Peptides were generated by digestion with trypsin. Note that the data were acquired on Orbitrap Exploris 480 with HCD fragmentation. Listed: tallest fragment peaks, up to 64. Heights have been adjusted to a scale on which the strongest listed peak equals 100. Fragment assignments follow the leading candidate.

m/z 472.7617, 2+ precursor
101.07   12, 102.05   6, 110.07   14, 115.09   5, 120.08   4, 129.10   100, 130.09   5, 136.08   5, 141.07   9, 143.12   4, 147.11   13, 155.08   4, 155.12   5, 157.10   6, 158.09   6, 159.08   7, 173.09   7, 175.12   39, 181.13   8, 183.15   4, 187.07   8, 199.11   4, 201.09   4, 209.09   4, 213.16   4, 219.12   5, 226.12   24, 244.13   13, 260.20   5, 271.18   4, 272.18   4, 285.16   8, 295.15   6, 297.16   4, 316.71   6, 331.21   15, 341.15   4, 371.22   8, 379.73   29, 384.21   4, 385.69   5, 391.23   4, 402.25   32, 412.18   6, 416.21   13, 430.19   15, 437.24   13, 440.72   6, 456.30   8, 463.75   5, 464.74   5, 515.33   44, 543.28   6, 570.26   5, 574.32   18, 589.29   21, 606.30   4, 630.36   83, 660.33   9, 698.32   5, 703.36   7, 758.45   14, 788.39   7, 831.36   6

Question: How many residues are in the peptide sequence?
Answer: Peptide length = 9 residues.

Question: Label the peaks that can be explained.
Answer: 175.12 y_1 +R; 331.21 y_3 +GV; 402.25 y_4 +A; 515.33 y_5 +L; 630.36 y_6 +D; 758.45 y_7 +K; 379.73 y_7++; 437.24 y_8++ +D; 187.07 b_2 +AD; 430.19 b_4 +KD; 543.28 b_5 +L; 158.09 y_1-NH3; 371.22 y_7-NH3++; 297.16 b_3-H2O; 412.18 b_4-H2O; 159.08 a_2; 463.75 prec-H2O++; 129.10 GV-CO internal; 157.10 GV internal; 244.13 DK internal

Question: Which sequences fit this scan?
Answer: ADKDLAGVR
Conf.: 0.99

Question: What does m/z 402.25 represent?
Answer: For m/z 402.25, the assignment is y_4: the last 4 residues (AGVR), charge 1+.

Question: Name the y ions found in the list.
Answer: y1, y3, y4, y5, y6, y7 and y8.

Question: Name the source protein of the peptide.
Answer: Dihydrolipoamide acetyltransferase component of pyruvate dehydrogenase complex (C0Q91_16265, A0AB37XC47, Streptomyces albidoflavus), residues 299 to 307; the same sequence is also encoded elsewhere (other genes: 3).

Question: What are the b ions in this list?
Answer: b2, b4 and b5.